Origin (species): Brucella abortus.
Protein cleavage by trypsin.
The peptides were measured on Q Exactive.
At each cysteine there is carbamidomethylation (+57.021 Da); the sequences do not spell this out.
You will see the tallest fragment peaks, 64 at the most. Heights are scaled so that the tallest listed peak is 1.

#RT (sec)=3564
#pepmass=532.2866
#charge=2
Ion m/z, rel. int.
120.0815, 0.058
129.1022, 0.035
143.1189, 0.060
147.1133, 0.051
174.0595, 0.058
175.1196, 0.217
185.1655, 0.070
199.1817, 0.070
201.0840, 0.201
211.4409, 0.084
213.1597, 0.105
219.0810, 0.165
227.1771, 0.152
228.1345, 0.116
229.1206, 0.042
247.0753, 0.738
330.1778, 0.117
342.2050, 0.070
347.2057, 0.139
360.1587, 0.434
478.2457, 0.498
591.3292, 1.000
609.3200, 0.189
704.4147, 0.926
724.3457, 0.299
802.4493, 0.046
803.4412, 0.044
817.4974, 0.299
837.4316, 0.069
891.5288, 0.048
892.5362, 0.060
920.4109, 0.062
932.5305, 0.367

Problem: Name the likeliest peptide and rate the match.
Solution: MDILLMTAR
Probability: 0.99
Alternatives: nothing close

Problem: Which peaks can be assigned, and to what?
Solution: 175.1196 y1 +R; 347.2057 y3 +TA; 478.2457 y4 +M; 591.3292 y5 +L; 704.4147 y6 +L; 817.4974 y7 +I; 932.5305 y8 +D; 247.0753 b2 +MD; 360.1587 b3 +I; 330.1778 y3-NH3; 219.0810 a2; 199.1817 int. IL-CO; 227.1771 int. IL; 229.1206 int. DI; 342.2050 int. DIL